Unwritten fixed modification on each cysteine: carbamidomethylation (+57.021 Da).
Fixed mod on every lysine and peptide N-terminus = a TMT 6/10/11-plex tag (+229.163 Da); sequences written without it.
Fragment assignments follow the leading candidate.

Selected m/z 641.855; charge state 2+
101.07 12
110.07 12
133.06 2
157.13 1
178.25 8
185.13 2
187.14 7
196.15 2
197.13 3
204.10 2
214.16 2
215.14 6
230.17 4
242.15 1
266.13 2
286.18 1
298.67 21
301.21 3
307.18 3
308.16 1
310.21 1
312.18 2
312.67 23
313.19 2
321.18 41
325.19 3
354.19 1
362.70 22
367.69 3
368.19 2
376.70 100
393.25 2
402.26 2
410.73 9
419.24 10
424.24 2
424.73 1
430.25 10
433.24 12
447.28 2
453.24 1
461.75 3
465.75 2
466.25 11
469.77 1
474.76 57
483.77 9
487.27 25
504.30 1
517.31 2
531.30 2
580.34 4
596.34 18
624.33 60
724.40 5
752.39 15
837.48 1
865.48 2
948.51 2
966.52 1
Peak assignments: 133.06 is y2 +GG, 204.10 is y3 +A, 301.21 is b1 +A, 430.25 is b2 +E, 487.27 is b3 +G, 624.33 is b4 +H, 752.39 is b5 +Q, 376.70 is b5++, 865.48 is b6 +I, 433.24 is b6++, 966.52 is b7 +T, 483.77 is b7++, 367.69 is b5-H2O++, 368.19 is b5-NH3++, 424.24 is b6-H2O++, 424.73 is b6-NH3++, 948.51 is b7-H2O, 474.76 is b7-H2O++, 402.26 is a2, 596.34 is a4, 724.40 is a5, 837.48 is a6, 157.13 is internal IA-CO, 185.13 is internal IA, 187.14 is internal IT-CO, 197.13 is internal IT-H2O, 214.16 is internal QI-CO, 215.14 is internal IT, 242.15 is internal QI, 266.13 is internal HQ, 286.18 is internal TIA, 101.07 is immonium Q, 110.07 is immonium H, 230.17 is cleaved tag
Putative peptide: AEGHQITIAGG (prob. 0.99)
Modified residues: only the fixed ones
Calculated mass: 1281.6880 Da
Protein match: Amino acid-binding ACT domain protein (Dhaf_2687, B8FWA1)
Position in protein: 120-130
Observed mass: 1281.695 Da

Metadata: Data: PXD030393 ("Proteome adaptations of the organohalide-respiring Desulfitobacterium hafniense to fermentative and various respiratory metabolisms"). The sample derives from Desulfitobacterium hafniense DCB-2. The protein sample was treated with trypsin for digestion. The measurements used Orbitrap Fusion Lumos as the mass spectrometer and HCD for fragmentation.